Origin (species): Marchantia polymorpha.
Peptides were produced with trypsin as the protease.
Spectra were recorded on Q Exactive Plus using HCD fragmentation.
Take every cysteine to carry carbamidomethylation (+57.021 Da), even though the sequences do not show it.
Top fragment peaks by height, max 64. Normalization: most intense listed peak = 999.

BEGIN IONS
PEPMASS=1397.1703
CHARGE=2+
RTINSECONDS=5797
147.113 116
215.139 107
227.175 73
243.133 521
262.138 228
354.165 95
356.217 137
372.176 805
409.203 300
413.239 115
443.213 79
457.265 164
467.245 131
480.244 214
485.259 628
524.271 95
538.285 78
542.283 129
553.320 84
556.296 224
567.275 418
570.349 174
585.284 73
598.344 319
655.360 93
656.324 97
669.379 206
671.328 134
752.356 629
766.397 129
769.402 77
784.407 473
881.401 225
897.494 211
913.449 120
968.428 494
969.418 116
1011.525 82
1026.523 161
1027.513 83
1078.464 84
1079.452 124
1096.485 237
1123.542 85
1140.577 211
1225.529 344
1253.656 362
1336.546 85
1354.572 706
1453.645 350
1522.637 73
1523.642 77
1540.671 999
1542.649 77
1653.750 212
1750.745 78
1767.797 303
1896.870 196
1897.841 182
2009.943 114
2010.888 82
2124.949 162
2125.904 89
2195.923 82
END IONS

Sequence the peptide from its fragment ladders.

The neutral mass calculated from the precursor m/z 1397.1703 and charge 2+ is 2792.326 Da.

y-ion series, C-terminus onward, starting at 19.018 (water plus a proton):
y1 147.113: +128.095 = K
y2 262.138: +115.025 = D
y3 409.203: +147.065 = F
y4 480.244: +71.041 = A
y5 567.275: +87.031 = S
y7 752.356: +185.081 = a gap (could be A + N, or G + Q, in either order)
y8 881.401: +129.045 = E
y9 968.428: +87.027 = S
y10 1096.485: +128.057 = Q
y11 1225.529: +129.044 = E
y12 1354.572: +129.043 = E
y13 1453.645: +99.073 = V
y14 1540.671: +87.026 = S
y15 1653.750: +113.079 = L/I
y16 1767.797: +114.047 = N
y ion 2124.949: +357.152 = a gap, left open
Whole peptide (MH+) minus the last y ion: 668.38 = a gap, left open

Reading the b ions from the N-terminus, with a proton (1.007) as the start:
b2 243.133: +242.126 = a gap (could be E + L/I, or K + N, in either order)
b3 372.176: +129.043 = E
b4 485.259: +113.083 = L/I
b5 598.344: +113.085 = L/I
b6 669.379: +71.035 = A
b7 784.407: +115.028 = D
b8 897.494: +113.087 = L/I
b9 1026.523: +129.029 = E
b10 1140.577: +114.054 = N
b11 1253.656: +113.079 = L/I

So far the sequence reads <242.126>ELLADLENLSVEEQSE<185.081>SAFDK, with masses in place of the unread parts. I and L are not distinguished.

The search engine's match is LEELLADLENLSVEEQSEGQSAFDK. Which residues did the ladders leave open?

242.126 Da is LE, whose residues add up to 242.127.
185.081 Da is GQ, whose residues add up to 185.080.
Calculated mass 2792.324 Da; observed 2792.326 Da.

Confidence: 99%
Fragment annotation: 147.113 -> y1; 262.138 -> y2; 409.203 -> y3; 480.244 -> y4; 567.275 -> y5; 752.356 -> y7; 881.401 -> y8; 968.428 -> y9; 1096.485 -> y10; 1225.529 -> y11; 1354.572 -> y12; 1453.645 -> y13; 1540.671 -> y14; 1653.750 -> y15; 1767.797 -> y16; 2124.949 -> y19; 243.133 -> b2; 372.176 -> b3; 485.259 -> b4; 598.344 -> b5; 669.379 -> b6; 784.407 -> b7; 897.494 -> b8; 1026.523 -> b9; 1140.577 -> b10; 1253.656 -> b11; 1079.452 -> y10-17; 1523.642 -> y14-17; 354.165 -> b3-18; 467.245 -> b4-18; 766.397 -> b7-18; 1123.542 -> b10-17; 215.139 -> a2; 457.265 -> a4; 570.349 -> a5; 227.175 -> LL internal; 356.217 -> ELL internal; 413.239 -> LLAD internal